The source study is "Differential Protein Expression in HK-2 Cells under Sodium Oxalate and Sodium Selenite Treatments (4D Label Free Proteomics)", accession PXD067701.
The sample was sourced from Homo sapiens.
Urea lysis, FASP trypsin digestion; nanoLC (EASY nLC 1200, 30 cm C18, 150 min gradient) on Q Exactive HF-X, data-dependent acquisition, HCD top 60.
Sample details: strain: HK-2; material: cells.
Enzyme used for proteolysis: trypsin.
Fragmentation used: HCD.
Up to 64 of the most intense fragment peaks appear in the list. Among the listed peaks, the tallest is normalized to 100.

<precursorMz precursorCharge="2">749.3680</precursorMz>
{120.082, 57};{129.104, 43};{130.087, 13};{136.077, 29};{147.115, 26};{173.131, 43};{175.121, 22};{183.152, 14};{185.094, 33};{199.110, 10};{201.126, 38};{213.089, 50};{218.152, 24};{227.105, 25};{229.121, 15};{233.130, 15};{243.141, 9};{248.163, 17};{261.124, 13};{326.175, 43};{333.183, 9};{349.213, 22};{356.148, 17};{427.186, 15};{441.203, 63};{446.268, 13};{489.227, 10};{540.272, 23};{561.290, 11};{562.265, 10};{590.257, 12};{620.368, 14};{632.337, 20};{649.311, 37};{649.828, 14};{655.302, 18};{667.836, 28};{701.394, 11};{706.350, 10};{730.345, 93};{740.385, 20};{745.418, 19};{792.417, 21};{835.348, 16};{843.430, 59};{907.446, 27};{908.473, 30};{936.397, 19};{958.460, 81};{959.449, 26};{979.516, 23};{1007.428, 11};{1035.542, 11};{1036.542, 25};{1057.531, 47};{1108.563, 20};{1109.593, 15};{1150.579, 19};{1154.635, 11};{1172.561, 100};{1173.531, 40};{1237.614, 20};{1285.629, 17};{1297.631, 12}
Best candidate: DPIDVDLPEEAER (99%)
Molecular formula: C63H100N16O26
Theoretical neutral mass: 1496.6995 Da
Error: +14.7 ppm
Bonds covered: 7 of 12
Source protein: Protein PML (PML, P29590)
Location: 412-424
Taxon: Homo sapiens
Order not fixed by the main ion series: D1-P2, P8-E12
Labelled peaks: y(1) = 175.121 | a(2) = 185.094 | b(2) = 213.089 | b(3) = 326.175 | internal PEE = 356.148 | internal PEEA = 427.186 | b(4) = 441.203 | b(5) = 540.272 | b(6) = 655.302 | y(6) = 730.345 | y(7) = 843.430 | y(8) = 958.460 | y(9) = 1057.531 | y(10) = 1172.561